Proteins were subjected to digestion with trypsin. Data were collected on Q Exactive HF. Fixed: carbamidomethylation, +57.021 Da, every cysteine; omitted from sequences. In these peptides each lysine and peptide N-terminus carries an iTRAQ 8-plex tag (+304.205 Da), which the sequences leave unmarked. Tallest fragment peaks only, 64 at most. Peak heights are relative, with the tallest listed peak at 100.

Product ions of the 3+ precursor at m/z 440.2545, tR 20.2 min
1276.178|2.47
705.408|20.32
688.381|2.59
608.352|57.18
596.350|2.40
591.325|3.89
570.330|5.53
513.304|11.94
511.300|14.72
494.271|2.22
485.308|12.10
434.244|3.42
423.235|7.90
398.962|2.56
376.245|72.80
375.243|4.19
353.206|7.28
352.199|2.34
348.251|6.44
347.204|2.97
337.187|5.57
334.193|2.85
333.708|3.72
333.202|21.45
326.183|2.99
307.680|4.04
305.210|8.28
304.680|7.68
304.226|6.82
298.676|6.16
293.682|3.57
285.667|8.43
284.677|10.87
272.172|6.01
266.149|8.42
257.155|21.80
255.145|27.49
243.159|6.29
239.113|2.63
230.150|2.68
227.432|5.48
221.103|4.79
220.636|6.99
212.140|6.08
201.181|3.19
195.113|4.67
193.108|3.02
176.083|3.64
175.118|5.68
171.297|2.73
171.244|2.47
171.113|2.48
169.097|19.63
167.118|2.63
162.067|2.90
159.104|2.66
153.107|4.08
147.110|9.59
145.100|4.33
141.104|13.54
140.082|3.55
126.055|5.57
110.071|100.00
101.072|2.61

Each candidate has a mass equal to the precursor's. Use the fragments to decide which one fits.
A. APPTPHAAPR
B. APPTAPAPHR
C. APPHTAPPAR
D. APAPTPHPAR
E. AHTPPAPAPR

Result: E, AHTPPAPAPR.

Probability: 0.99
Fragment matches: 110.07 is Imm-H; 141.10 is PA-CO internal; 167.12 is PP-CO internal; 169.10 is PA internal; 175.12 is y1; 195.11 is PP internal; 220.64 is y4^2; 221.10 is HT-H2O internal; 239.11 is HT internal; 255.15 is y2-NH3; 257.16 is b2^2; 266.15 is PPA internal; 272.17 is y2; 298.68 is b3-H2O^2; 304.68 is y6^2; 305.21 is tag ion; 307.68 is b3^2; 326.18 is y3-NH3; 337.19 is PAPA internal; 347.20 is b4-H2O^2; 348.25 is a1; 353.21 is y7^2; 376.25 is b1; 423.24 is y4-NH3; 485.31 is a2; 494.27 is y5-NH3; 511.30 is y5; 513.30 is b2; 591.33 is y6-NH3; 596.35 is b3-H2O; 608.35 is y6; 688.38 is y7-NH3; 705.41 is y7